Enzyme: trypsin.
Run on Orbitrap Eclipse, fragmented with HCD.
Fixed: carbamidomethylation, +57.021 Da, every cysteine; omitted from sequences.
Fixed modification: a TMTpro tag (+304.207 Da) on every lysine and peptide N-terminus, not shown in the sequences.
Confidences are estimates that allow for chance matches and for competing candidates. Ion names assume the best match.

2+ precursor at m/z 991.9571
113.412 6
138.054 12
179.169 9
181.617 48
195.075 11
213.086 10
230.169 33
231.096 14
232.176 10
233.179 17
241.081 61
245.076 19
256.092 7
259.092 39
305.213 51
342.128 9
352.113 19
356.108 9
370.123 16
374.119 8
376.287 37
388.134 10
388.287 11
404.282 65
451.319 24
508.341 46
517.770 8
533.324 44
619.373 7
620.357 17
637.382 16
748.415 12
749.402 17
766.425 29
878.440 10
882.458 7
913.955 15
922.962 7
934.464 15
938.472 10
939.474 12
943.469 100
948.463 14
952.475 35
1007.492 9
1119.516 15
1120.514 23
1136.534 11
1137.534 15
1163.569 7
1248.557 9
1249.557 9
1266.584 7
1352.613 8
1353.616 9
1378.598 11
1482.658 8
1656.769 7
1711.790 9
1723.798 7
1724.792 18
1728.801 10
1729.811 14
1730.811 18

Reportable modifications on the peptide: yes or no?
Yes, it carries phosphorylation on S6.

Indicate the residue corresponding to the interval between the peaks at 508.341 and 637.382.
Observed difference: 129.041. Matching residue: glutamate (E). Residue mass: 129.043.

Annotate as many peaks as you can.
tag ion = 305.213, int. DEE-H2O = 356.108, int. DEE = 374.119, a(1) = 376.287, b(1) = 404.282, y(1) = 451.319, y(2) = 508.341, b(2) = 533.324, y(3)-H2O = 619.373, b(3) = 620.357, y(3) = 637.382, y(4)-H2O = 748.415, b(4) = 749.402, y(4) = 766.425, b(5) = 878.440, y(6) = 938.472, y(7)-H3PO4 = 1007.492, b(8)-H3PO4 = 1119.516, y(8)-H3PO4 = 1136.534, y(8)-H3PO4 isotope = 1137.534, b(9)-H3PO4 = 1248.557, b(9)-H3PO4 isotope = 1249.557, y(10)-H3PO4 = 1352.613, y(10)-H3PO4 isotope = 1353.616

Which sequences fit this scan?
VESEES(ph)GDEEGK
Probability: 99%

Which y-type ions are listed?
y1, y2, y3, y4 and y6.

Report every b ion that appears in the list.
b1, b2, b3, b4 and b5.

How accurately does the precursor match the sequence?
From the calculated m/z, 991.9580, an error of -0.9 ppm follows.

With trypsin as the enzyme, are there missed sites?
None were missed.